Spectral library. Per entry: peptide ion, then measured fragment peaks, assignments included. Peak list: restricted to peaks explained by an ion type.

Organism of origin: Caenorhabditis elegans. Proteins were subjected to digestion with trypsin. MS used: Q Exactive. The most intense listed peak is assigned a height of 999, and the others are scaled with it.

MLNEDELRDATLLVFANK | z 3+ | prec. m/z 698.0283
147.113 118 y1
217.137 999 a2
227.175 71 int(LL)
245.132 241 b2
261.156 303 y2
326.243 112 int(LLV)
332.191 79 y3
479.261 411 y4
578.329 196 y5
745.421 108 y13^2
867.463 321 y15^2
924.477 740 y16^2
981.018 220 y17^2
Conf.: secure

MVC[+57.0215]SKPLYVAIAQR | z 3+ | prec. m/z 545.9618
136.076 280 imm(Y)
175.119 196 y1
203.121 999 a2
231.116 239 b2
260.106 55 int(VC[+57.0215])
357.186 35 y3-NH3
374.213 470 y3
391.146 110 b3
487.298 383 y4
540.284 179 parent-NH3^3
558.336 799 y5
579.849 45 y10^2
657.407 325 y6
703.380 182 y12^2
703.883 191 y12^2 13C
820.471 224 y7
979.472 120 b8
1030.604 779 y9
Conf.: secure

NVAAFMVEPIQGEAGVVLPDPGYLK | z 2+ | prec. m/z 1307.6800
214.119 81 b2
285.154 130 b3
318.145 87 int(PGY)
356.191 188 b4
503.258 118 b5
577.334 999 y5
617.272 181 b6-NH3
634.301 137 b6
733.360 126 b7
789.417 666 y7
862.412 164 b8
902.492 378 y8
1001.567 158 y9
1157.654 131 y11
1414.731 150 y14
1752.943 447 y17
1881.983 165 y18
Conf.: secure